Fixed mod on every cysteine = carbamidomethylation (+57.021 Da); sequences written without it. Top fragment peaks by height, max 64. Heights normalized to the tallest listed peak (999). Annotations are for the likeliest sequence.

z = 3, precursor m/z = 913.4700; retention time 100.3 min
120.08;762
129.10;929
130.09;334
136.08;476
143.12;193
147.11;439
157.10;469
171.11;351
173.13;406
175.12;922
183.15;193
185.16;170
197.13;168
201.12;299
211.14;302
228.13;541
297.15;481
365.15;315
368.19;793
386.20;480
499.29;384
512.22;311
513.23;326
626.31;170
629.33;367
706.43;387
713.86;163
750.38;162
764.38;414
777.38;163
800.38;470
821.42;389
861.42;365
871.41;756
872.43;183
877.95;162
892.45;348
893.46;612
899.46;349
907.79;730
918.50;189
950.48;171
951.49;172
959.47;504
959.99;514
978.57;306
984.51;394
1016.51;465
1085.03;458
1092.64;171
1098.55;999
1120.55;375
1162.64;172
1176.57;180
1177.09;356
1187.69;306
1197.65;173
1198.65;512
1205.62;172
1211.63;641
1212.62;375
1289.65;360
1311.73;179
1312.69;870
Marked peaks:
y1	175.12
y5	629.33
y7	800.38
y8	871.41
y9	984.51
y10	1098.55
y11	1211.63
y12	1312.69
y18 2+	959.47
y19 2+	1016.51
y20 2+	1085.03
y21 2+	1120.55
y22 2+	1177.09
y23 2+	1212.62
b1	157.10
b2	228.13
b4	386.20
b5	499.29
b8	821.42
b12	1176.57
b13	1289.65
b14 2+	713.86
b15 2+	764.38
b17 2+	877.95
y18-H2O 2+	950.48
b3-H2O	297.15
b4-H2O	368.19
a1	129.10
p-NH3 3+	907.79
internal GL-CO	143.12
internal GL	171.11
internal PL-CO	183.15
internal PL	211.14
Proposed sequence: [Carbamyl]-LASALAHNPNSGLHTINLAGNPLEDR (prob. 99%)
Chemical formula: C116H188N38O39
Backbone bonds with an ion: 18 of 25
Protein's organism: Homo sapiens
Order not fixed by the main ion series: P9-G12, G20-N21, P22-D25

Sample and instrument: Derived from Homo sapiens. The sample: run type: fraction series; strain: HEK293; material: cells; dose: 1 mg peptide; fraction: 03. Protease for the digest: trypsin. The method of fragmentation was HCD.